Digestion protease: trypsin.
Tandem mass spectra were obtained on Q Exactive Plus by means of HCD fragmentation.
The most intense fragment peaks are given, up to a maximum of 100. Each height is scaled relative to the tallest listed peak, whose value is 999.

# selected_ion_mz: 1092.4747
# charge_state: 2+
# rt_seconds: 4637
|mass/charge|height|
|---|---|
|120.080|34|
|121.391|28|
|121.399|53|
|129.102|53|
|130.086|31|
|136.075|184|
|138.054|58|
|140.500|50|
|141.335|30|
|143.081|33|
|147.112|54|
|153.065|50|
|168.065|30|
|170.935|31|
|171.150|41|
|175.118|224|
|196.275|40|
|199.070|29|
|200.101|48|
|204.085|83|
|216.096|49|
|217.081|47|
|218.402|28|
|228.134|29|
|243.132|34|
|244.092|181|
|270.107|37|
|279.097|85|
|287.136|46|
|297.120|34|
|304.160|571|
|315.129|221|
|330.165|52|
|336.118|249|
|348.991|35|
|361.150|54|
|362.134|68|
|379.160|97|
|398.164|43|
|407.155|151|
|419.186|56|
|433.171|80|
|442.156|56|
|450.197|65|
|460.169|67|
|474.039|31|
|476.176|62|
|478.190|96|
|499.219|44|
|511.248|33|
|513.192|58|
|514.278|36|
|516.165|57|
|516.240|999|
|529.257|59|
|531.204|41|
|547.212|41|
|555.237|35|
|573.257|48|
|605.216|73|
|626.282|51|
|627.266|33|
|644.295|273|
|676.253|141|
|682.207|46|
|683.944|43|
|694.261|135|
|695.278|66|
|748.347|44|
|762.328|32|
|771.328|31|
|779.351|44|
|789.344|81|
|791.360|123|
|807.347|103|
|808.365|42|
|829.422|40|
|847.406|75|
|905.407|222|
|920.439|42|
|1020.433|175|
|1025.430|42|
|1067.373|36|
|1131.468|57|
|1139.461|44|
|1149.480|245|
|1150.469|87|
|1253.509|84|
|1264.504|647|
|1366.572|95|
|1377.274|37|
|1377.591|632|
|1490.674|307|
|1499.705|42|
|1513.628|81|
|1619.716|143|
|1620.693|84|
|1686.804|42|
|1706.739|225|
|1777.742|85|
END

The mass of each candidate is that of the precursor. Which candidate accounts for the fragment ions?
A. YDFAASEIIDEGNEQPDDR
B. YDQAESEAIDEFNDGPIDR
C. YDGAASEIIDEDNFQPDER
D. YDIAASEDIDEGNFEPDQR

Option C.

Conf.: 99%
Identified fragments: y4 516.240 | y10 1264.504 | y11 1377.591 | y2 304.160 | y12 1490.674 | y5 644.295 | b3 336.118 | y9 1149.480 | y14 1706.739 | y1 175.118 | y7 905.407 | int. DGAA 315.129 | immonium Y 136.075 | int. DGA 244.092 | y8 1020.433 | b4 407.155 | y13 1619.716 | b7-18 676.253 | b7 694.261 | y6 791.360 | b8 807.347 | a4 379.160 | b5 478.190 | b2 279.097 | b8-18 789.344 | a5 450.197 | y9-18 1131.468 | y3 419.186 | int. SEI 330.165 | y5-18 626.282 | int. GAA 200.101 | int. SE 217.081 | y2-17 287.136 | a8 779.351 | b9 920.439 | b6-18 547.212 | immonium F 120.080 | int. EI 243.132 | int. AA 143.081 | y5-17 627.266 | int. SE-18 199.070